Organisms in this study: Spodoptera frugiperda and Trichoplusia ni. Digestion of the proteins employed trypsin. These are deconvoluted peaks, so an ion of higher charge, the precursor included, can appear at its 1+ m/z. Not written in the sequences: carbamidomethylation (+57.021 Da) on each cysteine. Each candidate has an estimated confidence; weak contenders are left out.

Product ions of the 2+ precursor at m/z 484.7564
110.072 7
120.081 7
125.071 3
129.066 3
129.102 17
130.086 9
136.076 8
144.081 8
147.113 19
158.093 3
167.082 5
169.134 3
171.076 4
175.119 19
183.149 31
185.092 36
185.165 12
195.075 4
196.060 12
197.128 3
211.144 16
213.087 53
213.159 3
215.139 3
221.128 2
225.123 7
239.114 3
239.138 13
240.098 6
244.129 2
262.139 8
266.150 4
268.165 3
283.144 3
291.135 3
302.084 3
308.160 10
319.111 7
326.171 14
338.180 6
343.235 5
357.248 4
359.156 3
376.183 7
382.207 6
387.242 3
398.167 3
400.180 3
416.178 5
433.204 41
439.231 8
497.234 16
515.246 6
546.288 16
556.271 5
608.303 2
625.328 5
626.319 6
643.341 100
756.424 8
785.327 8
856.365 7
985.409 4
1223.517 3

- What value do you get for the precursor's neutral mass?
  967.498 Da, where the mass equals 2 times (m/z − 1.00728).

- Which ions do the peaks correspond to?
  129.102 (y1-H2O), 130.086 (y1-NH3), 147.113 (y1), 183.149 (internal PL-CO), 185.092 (a2), 195.075 (b2-H2O), 211.144 (internal PL), 213.087 (b2), 244.129 (y2-H2O), 262.139 (y2), 268.165 (internal PIG), 308.160 (b3-H2O), 326.171 (b3), 359.156 (y3-NH3), 376.183 (y3), 382.207 (internal PIGN), 400.180 (internal IGND), 416.178 (y4-NH3), 433.204 (y4), 497.234 (internal PIGND), 546.288 (y5), 625.328 (y6-H2O), 626.319 (y6-NH3), 643.341 (y6), 756.424 (y7)

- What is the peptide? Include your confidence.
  {"DPLPIGNDK": "99%"}

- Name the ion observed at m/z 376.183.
  The ion observed at m/z 376.183 is y3. It represents the last 3 residues (NDK), charge 1+.

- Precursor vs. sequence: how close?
  Theoretical m/z = 484.7560, thus error = +0.8 ppm.

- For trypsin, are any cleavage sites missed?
  Count: 0.